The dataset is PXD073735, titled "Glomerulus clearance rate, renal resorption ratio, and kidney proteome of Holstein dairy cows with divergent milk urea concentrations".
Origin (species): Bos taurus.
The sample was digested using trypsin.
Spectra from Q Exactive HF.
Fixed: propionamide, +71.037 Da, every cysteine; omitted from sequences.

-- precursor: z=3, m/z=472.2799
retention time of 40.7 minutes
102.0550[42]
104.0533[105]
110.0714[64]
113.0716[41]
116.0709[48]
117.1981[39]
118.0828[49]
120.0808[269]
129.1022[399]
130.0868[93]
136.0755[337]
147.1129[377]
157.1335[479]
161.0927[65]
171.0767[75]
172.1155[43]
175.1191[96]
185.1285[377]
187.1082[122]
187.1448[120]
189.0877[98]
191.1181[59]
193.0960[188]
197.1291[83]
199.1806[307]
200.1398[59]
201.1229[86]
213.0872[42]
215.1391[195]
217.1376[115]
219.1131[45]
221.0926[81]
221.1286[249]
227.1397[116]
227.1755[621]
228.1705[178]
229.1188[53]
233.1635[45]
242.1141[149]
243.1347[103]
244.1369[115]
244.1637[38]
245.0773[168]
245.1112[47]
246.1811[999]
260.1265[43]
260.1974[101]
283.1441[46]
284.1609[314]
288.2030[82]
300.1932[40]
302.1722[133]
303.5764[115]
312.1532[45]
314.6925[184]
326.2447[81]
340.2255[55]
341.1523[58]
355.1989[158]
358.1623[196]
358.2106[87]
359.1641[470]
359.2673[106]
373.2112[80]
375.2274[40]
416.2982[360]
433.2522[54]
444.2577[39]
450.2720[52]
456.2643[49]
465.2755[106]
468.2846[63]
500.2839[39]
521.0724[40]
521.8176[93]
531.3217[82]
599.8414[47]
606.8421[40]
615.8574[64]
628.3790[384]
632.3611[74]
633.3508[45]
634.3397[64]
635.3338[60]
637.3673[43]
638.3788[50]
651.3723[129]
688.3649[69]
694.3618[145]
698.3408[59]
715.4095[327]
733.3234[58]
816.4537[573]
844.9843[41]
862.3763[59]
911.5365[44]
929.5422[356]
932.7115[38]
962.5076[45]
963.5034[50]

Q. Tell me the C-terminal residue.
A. K, that is, lysine.

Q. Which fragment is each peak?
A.
y1-H2O: 129.1022
y1-NH3: 130.0868
y1: 147.1129
a2: 157.1335
b2: 185.1285
y3-NH3++: 200.1398
internal-AST-H2O: 242.1141
a3: 244.1637
internal-AST: 260.1265
internal-STI-H2O: 284.1609
internal-STI: 302.1722
y5++: 314.6925
b4-H2O: 355.1989
y6++: 358.2106
b4: 373.2112
y3: 416.2982
y8++: 465.2755
b5-H2O: 468.2846
y9++: 521.8176
y4: 531.3217
y11++: 615.8574
y5: 628.3790
y12++: 651.3723
y6: 715.4095
y7: 816.4537
y8-H2O: 911.5365
y8: 929.5422

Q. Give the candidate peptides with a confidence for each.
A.
  IASTILTSPDLRK, 0.99

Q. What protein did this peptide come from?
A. Aspartate aminotransferase, mitochondrial (GOT2, P12344), residues 326 to 338.

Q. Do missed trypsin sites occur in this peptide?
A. 1, on the C-terminal side of R12.